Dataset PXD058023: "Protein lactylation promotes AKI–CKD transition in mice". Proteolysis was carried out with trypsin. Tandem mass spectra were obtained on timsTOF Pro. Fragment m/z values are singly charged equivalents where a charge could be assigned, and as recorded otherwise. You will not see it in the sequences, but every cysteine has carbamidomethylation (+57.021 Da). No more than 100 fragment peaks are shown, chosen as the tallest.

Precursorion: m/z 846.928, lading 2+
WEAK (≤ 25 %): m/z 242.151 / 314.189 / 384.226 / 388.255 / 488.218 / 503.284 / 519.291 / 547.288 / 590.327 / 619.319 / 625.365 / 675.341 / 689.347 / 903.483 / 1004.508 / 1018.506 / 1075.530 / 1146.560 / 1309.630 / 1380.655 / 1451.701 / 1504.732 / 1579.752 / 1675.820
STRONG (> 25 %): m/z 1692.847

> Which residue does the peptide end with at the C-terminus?
K = lysine.

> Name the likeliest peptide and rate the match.
1. LQAAYAGDK(hib)ADDIQK, probability 0.90

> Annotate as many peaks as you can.
  242.151 b2
  384.226 b4
  388.255 y3
  503.284 y4
  519.291 a5
  547.288 b5
  675.341 b7
  689.347 y6
  903.483 y7
  1004.508 b9
  1018.506 y8
  1075.530 b10
  1146.560 y10
  1309.630 y11
  1380.655 y12
  1451.701 y13
  1579.752 y14
  1692.847 prec

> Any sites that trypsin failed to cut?
No, none.

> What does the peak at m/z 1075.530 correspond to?
You are looking at b10 at m/z 1075.530, which corresponds to the first 10 residues (LQAAYAGDKA), charge 1+.

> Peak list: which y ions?
y3, y4, y6, y7, y8, y10, y11, y12, y13 and y14.

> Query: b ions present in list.
b2, b4, b5, b7, b9 and b10.